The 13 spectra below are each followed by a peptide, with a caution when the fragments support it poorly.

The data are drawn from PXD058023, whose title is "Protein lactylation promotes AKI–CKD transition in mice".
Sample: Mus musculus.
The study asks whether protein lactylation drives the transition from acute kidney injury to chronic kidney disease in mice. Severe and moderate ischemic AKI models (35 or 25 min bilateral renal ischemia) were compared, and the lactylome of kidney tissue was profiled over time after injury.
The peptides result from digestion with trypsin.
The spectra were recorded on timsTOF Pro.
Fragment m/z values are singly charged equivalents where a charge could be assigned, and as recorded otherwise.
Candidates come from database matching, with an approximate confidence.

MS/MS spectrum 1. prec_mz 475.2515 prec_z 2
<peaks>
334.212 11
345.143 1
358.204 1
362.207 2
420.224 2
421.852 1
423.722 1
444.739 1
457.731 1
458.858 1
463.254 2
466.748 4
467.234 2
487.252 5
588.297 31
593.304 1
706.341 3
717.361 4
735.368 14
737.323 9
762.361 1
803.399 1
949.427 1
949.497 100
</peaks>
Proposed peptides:
  K(hib)FTENPK (probable)
PTMs: hydroxyisobutyrylation on K1 | Formula: C43H68N10O14 | Share of listed intensity explained: 87% | From protein: Hydroxyacyl-coenzyme A dehydrogenase, mitochondrial (Hadh, Q61425) | Position in protein: 81-87 | Observed mass: 948.488 Da
Peak labels: a2+ 334.212, internal-TEN 345.143, y3+ 358.204, b2+ 362.207, b3+ 463.254, y4+ 487.252, y5+ 588.297, b5+ 706.341, y6-H2O+ 717.361, y6+ 735.368, b6+ 803.399, prec+ 949.497

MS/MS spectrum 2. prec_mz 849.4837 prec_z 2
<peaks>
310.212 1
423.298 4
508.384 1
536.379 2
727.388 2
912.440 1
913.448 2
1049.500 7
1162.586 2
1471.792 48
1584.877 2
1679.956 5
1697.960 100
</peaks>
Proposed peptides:
  LLPVLIHTFW(diox)IDAK (outside chance)
Observed mass: 1696.953 Da
Peak labels: internal-LPV 310.212, b4+ 423.298, a5+ 508.384, b5+ 536.379, y12-H2O++ 727.388, y7+ 912.440, y7+ M+1 913.448, y8+ 1049.500, y9+ 1162.586, y12+ 1471.792, y13+ 1584.877, prec+ 1697.960

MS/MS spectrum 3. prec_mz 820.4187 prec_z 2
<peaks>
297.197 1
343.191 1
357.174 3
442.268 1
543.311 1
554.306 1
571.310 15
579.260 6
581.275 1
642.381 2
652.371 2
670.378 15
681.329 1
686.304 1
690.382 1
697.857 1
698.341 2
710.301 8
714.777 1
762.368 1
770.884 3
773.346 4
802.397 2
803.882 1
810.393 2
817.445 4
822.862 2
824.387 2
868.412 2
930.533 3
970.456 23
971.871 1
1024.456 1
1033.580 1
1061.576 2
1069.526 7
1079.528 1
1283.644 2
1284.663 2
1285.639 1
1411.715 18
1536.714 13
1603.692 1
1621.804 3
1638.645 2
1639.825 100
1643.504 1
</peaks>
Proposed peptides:
  VEQK(hib)VFLMSESEK (probable)
PTMs: hydroxyisobutyrylation on K4 | Formula: C72H118N16O25S | Share of listed intensity explained: 80% | From protein: Probable ATP-dependent RNA helicase DDX23 (Ddx23, D3Z0M9) | Position in protein: 638-650 | Observed mass: 1638.823 Da
Peak labels: b3+ 357.174, internal-QK(hib)V 442.268, a4+ 543.311, b4+ 571.310, y5+ 579.260, a5+ 642.381, b5-H2O+ 652.371, b5+ 670.378, y11-NH3++ 697.857, y6+ 710.301, y12-NH3++ 762.368, y12++ 770.884, b6+ 817.445, b7+ 930.533, y8+ 970.456, a8+ 1033.580, b8+ 1061.576, y9+ 1069.526, y10+ 1283.644, y11+ 1411.715, prec+ 1639.825

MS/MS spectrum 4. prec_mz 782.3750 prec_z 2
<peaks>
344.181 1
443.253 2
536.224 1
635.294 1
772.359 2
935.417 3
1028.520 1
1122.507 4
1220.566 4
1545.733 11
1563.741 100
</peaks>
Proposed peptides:
  EK(hib)VWYHVC(cam)SNR (outside chance)
Observed mass: 1562.735 Da
Peak labels: b2+ 344.181, b3+ 443.253, y4+ 536.224, y5+ 635.294, y6+ 772.359, y7+ 935.417, b7+ 1028.520, y9+ 1220.566, prec+ 1563.741

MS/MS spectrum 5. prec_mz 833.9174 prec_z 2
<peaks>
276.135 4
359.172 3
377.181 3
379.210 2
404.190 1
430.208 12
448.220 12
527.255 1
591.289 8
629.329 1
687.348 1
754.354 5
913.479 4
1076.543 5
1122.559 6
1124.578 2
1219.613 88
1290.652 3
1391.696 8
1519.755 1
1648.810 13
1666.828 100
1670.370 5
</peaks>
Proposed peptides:
  FQTAPPGK(hib)YPN(deam)GFR (uncertain)
Observed mass: 1665.820 Da
Peak labels: b2+ 276.135, b3-H2O+ 359.172, b3+ 377.181, y3+ 379.210, b4-H2O+ 430.208, b4+ 448.220, y5+ 591.289, internal-PPGK(hib)Y 629.329, y12-H2O++ 687.348, y6+ 754.354, b8+ 913.479, b9+ 1076.543, y9+ 1122.559, y10+ 1219.613, y11+ 1290.652, y12+ 1391.696, y13+ 1519.755, prec+ 1666.828

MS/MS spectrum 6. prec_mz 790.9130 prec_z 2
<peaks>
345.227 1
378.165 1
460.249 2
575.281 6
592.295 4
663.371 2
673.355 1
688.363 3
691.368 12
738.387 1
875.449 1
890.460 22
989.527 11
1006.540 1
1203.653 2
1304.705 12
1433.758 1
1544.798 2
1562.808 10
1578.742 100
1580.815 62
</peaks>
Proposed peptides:
  FETK(hib)VTTLDN(deam)GLR (uncertain)
Observed mass: 1579.811 Da
Peak labels: y3+ 345.227, b3+ 378.165, y4+ 460.249, y5+ 575.281, b4+ 592.295, a5+ 663.371, b5-H2O+ 673.355, y6+ 688.363, b5+ 691.368, b7-H2O+ 875.449, y8+ 890.460, y9+ 989.527, b8+ 1006.540, y10+ 1203.653, y11+ 1304.705, y12+ 1433.758, prec+ 1580.815

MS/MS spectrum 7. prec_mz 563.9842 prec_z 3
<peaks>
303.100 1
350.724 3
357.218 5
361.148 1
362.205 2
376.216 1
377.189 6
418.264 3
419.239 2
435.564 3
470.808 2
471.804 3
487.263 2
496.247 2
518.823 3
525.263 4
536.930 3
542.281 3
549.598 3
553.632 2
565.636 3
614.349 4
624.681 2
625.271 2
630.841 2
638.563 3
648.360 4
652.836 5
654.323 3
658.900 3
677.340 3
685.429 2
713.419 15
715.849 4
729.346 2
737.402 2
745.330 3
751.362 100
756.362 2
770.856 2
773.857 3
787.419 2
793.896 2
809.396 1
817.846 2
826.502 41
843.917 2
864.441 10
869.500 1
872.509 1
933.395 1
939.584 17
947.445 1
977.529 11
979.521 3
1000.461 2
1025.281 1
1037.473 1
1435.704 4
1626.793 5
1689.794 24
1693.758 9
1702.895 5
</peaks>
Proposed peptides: no reliable match
Observed mass: 1688.931 Da

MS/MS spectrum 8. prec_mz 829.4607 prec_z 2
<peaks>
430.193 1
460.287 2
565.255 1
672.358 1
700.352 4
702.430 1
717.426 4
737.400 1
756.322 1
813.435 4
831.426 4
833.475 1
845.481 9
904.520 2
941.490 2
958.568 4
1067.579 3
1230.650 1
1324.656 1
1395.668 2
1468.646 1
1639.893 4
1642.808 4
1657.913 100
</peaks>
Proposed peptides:
  LAGDEK(hib)IQSAVATLR (outside chance)
Observed mass: 1656.907 Da
Peak labels: y4+ 460.287, a6+ 672.358, b6+ 700.352, y7+ 717.426, y13++ 737.400, b7+ 813.435, y8+ 845.481, b8+ 941.490, y9+ 958.568, prec+ 1657.913

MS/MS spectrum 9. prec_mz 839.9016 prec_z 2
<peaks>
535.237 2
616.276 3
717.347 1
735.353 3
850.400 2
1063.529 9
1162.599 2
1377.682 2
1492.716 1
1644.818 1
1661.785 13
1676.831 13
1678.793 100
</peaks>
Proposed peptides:
  WDGSAVK(hib)NSLDDSAK (uncertain)
Observed mass: 1677.789 Da
Peak labels: y5+ 535.237, b6+ 616.276, y7-H2O+ 717.347, y7+ 735.353, y9+ 1063.529, y10+ 1162.599, y13+ 1377.682, y14+ 1492.716, prec+ 1678.793

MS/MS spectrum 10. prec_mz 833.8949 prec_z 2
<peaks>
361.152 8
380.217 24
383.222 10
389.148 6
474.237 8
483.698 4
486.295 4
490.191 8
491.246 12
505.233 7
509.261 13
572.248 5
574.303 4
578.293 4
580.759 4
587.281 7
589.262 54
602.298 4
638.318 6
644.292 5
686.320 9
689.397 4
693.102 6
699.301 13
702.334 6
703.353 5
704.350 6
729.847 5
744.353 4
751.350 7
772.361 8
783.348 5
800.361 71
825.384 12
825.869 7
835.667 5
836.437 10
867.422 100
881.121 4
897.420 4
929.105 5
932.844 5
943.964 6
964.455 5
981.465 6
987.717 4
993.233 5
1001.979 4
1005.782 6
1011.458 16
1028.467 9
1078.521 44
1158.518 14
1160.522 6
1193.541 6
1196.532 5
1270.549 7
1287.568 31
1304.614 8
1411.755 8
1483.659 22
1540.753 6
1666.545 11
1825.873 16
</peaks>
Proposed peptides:
  VTC(cam)IDPNPNFEK(hib)F (probable)
PTMs: carbamidomethylation on C3 and hydroxyisobutyrylation on K12 | Formula: C75H111N17O24S | Share of listed intensity explained: 64% | Observed mass: 1665.775 Da | Peptide ends: one end was not made by the enzyme
Peak labels: b3+ 361.152, y2+ 380.217, internal-C(cam)ID 389.148, b4+ 474.237, y3-H2O+ 491.246, y3+ 509.261, b5+ 589.262, y4-H2O+ 638.318, b6+ 686.320, b12++ 751.350, a7+ 772.361, b7+ 800.361, prec-NH3++ 825.384, y6+ 867.422, b8+ 897.420, y7-NH3+ 964.455, y7+ 981.465, b9+ 1011.458, y8+ 1078.521, b10+ 1158.518, y9+ 1193.541, b11-NH3+ 1270.549, b11+ 1287.568

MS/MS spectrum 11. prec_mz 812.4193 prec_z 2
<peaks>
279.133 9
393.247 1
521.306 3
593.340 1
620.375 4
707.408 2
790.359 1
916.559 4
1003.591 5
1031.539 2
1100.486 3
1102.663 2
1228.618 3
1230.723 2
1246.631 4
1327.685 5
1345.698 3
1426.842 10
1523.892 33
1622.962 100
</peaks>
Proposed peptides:
  EILAEK(hib)NFNTVPY (uncertain)
Observed mass: 1622.824 Da
Peak labels: y2+ 279.133, b8+ 1031.539, b10-H2O+ 1228.618, b10+ 1246.631, b11-H2O+ 1327.685, b11+ 1345.698

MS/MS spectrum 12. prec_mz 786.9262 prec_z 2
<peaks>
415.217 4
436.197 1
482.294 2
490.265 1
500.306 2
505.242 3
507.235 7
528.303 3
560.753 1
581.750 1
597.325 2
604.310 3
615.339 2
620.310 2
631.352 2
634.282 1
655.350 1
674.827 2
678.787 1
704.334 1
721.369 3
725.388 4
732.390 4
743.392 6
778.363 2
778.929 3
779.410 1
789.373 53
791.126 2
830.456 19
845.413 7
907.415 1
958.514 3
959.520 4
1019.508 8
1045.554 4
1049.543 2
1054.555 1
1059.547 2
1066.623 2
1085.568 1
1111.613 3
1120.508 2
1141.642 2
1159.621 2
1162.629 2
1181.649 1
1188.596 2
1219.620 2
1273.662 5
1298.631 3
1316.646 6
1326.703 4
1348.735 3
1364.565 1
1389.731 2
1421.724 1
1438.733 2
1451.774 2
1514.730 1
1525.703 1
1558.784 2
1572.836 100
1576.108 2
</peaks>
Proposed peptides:
  K(lac)VDLSQPLIATC(cam)R (favoured)
Observed mass: 1571.838 Da
Peak labels: b3+ 415.217, y3+ 436.197, a4+ 500.306, y4+ 507.235, b4+ 528.303, b5-H2O+ 597.325, b5+ 615.339, y5+ 620.310, b6-H2O+ 725.388, b6+ 743.392, y7+ 830.456, y8+ 958.514, y9+ 1045.554, b9+ 1066.623, y11+ 1273.662, prec+ 1572.836

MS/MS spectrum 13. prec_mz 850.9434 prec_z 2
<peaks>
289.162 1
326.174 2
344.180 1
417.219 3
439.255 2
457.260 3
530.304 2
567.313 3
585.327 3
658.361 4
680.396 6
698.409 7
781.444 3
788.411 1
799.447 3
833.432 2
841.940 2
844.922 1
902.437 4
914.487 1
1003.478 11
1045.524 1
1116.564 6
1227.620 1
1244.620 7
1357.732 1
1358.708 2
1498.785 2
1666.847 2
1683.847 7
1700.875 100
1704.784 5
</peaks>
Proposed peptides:
  EK(hib)LQLTDEQLQNR (probable)
PTMs: hydroxyisobutyrylation on K2 | Formula: C71H121N21O27 | Share of listed intensity explained: 88% | From protein: von Willebrand factor A domain-containing protein 8 (Vwa8, Q8CC88) | Position in protein: 554-566 | Observed mass: 1699.872 Da
Peak labels: y2+ 289.162, b2-H2O+ 326.174, b2+ 344.180, y3+ 417.219, b3-H2O+ 439.255, b3+ 457.260, y4+ 530.304, b4-H2O+ 567.313, b4+ 585.327, y5+ 658.361, b5-H2O+ 680.396, b5+ 698.409, b6-H2O+ 781.444, b6+ 799.447, prec-H2O++ 841.940, y7+ 902.437, b7+ 914.487, y8+ 1003.478, y9+ 1116.564, y10-NH3+ 1227.620, y10+ 1244.620, y11+ 1357.732, prec+ 1700.875